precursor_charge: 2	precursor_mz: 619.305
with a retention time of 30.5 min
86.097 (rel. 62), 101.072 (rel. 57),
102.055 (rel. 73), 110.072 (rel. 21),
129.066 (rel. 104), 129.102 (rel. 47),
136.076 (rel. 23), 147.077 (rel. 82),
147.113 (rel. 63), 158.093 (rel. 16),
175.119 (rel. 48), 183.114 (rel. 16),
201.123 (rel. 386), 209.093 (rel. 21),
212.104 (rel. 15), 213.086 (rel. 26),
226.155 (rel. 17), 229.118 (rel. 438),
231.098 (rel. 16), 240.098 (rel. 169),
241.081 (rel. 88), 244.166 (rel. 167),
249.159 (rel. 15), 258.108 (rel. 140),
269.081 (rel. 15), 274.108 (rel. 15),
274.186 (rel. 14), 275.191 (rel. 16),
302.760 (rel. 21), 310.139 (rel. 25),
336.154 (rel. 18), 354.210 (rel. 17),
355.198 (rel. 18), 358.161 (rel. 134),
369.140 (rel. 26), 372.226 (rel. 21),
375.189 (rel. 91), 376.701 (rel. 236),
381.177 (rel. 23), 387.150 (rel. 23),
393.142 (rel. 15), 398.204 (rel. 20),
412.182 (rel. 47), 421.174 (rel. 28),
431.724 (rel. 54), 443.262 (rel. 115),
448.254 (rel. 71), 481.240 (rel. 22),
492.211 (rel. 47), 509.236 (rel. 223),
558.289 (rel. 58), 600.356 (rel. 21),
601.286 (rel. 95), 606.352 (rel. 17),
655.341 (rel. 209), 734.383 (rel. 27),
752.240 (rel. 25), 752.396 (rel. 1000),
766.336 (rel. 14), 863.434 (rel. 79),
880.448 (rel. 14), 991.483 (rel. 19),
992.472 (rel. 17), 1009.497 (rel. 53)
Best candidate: VEEQPPDAQPK [99%]
PTMs: none | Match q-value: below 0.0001 | From protein: Coenzyme Q8 (Coq8, Q9VYI6) | Location: 197-207 | Order taken from the database: V1-E2
Marked peaks: y1 = 147.11, y2 = 244.17, y3 = 372.23, y4 = 443.26, y5 = 558.29, y6 = 655.34, y7 = 752.40, y7++ = 376.70, y8 = 880.45, y9 = 1009.50, b2 = 229.12, b3 = 358.16, y1-H2O = 129.10, y2-H2O = 226.16, y3-NH3 = 355.20, y7-H2O = 734.38, y8-NH3 = 863.43, y8-H2O++ = 431.72, y9-H2O = 991.48, y9-NH3 = 992.47, a2 = 201.12, int(PD) = 213.09, int(EQ-H2O) = 240.10, int(EQ) = 258.11, int(PPD) = 310.14, int(EEQ-H2O) = 369.14, int(PPDA) = 381.18, int(EEQ) = 387.15, int(PDAQ) = 412.18, int(PPDAQ) = 509.24, immonium Q = 101.07, immonium E = 102.06

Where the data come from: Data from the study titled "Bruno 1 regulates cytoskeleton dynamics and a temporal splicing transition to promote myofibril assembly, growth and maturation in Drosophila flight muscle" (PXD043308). The material is from Drosophila melanogaster. The study examines how the CELF family RNA-binding protein Bruno 1 (Bru1) controls myofibril assembly, growth and maturation and a developmental splicing transition in Drosophila indirect flight muscle. Whole-proteome label-free mass spectrometry compared control (w1118) and bru1 mutant (bru1M2) flight muscle at 72 h after puparium formation and in 1-day adults, with 4 biological replicates per genotype, alongside mRNA-Seq. Experimental condition: material: flight muscle. Digestion protease: trypsin. Spectra were acquired by HCD fragmentation; the instrument was Q Exactive HF.